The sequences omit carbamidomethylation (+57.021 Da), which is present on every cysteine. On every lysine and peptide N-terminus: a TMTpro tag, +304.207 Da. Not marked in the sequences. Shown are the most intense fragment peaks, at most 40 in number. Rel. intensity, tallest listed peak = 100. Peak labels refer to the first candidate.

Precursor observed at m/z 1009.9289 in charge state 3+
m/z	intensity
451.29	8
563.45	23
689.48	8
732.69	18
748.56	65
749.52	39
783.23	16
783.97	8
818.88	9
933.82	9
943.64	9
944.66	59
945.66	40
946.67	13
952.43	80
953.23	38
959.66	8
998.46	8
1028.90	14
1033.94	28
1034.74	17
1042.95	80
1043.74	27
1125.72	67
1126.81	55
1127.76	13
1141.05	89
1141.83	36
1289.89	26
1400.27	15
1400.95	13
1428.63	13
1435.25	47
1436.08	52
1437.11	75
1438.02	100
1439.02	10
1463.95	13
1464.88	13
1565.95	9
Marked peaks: 1141.05 (b14^2+), 1042.95 (b12^2+), 952.43 (y13^2+), 1125.72 (b5), 748.56 (y4), 944.66 (y6), 1126.81 (b5 isotope), 945.66 (y6 isotope), 749.52 (y4 isotope), 1033.94 (b12-18^2+), 563.45 (y2-17 or b5^2+), 732.69 (b9^2+ or y8^2+), 783.23 (y9^2+ or b10^2+), 1463.95 (y8 or b9), 818.88 (y10^2+), 451.29 (y1)
Peptide call: KEGSDGPLATSKPVPAEK
How sure: 90%
Mods: only the fixed ones
Chemical formula: C110[13C]28H231N25[15N]8O40
Calculated monoisotopic mass: 3026.7758 Da
Backbone bonds with an ion: 5 of 17
Source protein: Signal recognition particle receptor subunit alpha (SRPRA, P08240)
Organism: Homo sapiens
Measured neutral mass: 3026.765 Da

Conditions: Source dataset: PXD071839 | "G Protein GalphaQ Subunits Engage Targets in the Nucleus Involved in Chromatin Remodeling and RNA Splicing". The sample is from Homo sapiens. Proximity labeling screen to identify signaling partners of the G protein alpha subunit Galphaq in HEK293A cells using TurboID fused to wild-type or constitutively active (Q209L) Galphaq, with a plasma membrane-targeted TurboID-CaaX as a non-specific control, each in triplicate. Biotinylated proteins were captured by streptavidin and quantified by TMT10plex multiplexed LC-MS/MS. Recorded for this sample: strain: HEK293A; material: cells; extract: streptavidin pulldown of biotinylated proteins; multiplexed conditions: Galphaq(Q209L)-TurboID, Galphaq(wild type)-TurboID, TurboID-CaaX control. Proteins were digested with trypsin. MS2 spectra: CID, acquired on Orbitrap Fusion. MS2 resolution: low (0.5 m/z tolerance).